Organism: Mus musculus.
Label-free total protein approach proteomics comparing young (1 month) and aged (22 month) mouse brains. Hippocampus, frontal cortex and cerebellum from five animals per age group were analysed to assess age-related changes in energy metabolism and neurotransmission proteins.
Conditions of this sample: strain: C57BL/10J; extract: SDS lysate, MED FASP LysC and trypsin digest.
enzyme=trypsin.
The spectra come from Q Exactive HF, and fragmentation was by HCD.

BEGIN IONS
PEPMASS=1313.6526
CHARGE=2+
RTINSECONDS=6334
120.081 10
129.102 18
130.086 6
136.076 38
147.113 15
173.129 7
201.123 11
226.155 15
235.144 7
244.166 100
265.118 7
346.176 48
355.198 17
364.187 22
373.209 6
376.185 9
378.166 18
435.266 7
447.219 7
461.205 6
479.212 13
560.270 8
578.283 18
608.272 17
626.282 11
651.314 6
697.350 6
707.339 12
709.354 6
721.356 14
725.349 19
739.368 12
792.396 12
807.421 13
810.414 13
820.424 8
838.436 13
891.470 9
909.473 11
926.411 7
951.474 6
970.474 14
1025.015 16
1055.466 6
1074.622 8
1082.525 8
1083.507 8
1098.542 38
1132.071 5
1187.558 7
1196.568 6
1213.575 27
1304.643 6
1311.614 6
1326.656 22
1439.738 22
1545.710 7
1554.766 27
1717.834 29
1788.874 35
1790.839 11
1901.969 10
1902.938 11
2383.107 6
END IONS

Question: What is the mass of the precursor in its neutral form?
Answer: It is 2625.291 Da, since (m/z − 1.00728) × 2 gives that value.

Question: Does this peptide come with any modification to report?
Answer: Negative.

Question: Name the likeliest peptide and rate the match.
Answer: VTYVDFLAYDILDQYRMFEPK [high]

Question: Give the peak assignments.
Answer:
120.081 imm F
129.102 y1-H2O
130.086 y1-NH3
136.076 imm Y
147.113 y1
173.129 a2
201.123 b2
226.155 y2-H2O
244.166 y2
265.118 int. TY
346.176 b3-H2O
355.198 y3-H2O
364.187 b3
373.209 y3
376.185 int. DFL
378.166 int. YVD
479.212 int. TYVD
560.270 b5-H2O
578.283 b5
651.314 y5
707.339 b6-H2O
725.349 b6
807.421 y6
820.424 b7-H2O
838.436 b7
891.470 b8-H2O
909.473 b8
951.474 y15²⁺
970.474 y7
1025.015 y16²⁺
1082.525 y17²⁺
1098.542 y8
1132.071 y18²⁺
1187.558 b10
1213.575 y9
1304.643 precursor-H2O²⁺
1326.656 y10
1439.738 y11
1554.766 y12
1717.834 y13
1788.874 y14
1901.969 y15
2383.107 b19

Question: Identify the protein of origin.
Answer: Glutathione S-transferase Mu 3 (Gstm3, P19639), residues 153 to 173; the same sequence is also encoded elsewhere (other genes: 1).